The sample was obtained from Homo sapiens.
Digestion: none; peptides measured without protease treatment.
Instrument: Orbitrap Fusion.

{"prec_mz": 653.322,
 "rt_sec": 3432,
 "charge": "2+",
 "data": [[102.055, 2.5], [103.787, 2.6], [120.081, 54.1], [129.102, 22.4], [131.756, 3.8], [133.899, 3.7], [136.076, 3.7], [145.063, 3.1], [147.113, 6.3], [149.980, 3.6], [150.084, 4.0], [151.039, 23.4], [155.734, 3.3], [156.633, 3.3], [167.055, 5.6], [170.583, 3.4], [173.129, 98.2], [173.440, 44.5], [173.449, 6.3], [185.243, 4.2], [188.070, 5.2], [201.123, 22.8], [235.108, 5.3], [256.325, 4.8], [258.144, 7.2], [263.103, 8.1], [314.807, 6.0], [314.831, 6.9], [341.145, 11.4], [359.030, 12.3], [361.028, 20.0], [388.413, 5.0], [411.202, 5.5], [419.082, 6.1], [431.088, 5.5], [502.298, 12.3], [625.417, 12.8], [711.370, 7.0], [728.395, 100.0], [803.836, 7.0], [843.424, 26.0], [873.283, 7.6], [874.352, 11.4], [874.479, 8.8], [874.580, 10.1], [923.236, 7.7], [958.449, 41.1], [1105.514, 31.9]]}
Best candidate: SLFDDPENLQK
Estimated confidence: 99%
PTMs: none | Calculated monoisotopic mass: 1304.6248 Da | Share of listed intensity explained: 64% | Bond coverage: 6 of 10 | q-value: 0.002 | From protein: Inositol polyphosphate-5-phosphatase A (INPP5A, Q14642) | Organism: Homo sapiens
Interpreted peaks:
Imm-E 102.055
Imm-F 120.081
y1-H2O 129.102
y1 147.113
a2 173.129
b2 201.123
int. FD-CO 235.108
y2-NH3 258.144
int. FD 263.103
int. PEN 341.145
y4 502.298
y6-NH3 711.370
y6 728.395
y7 843.424
y8 958.449
y9 1105.514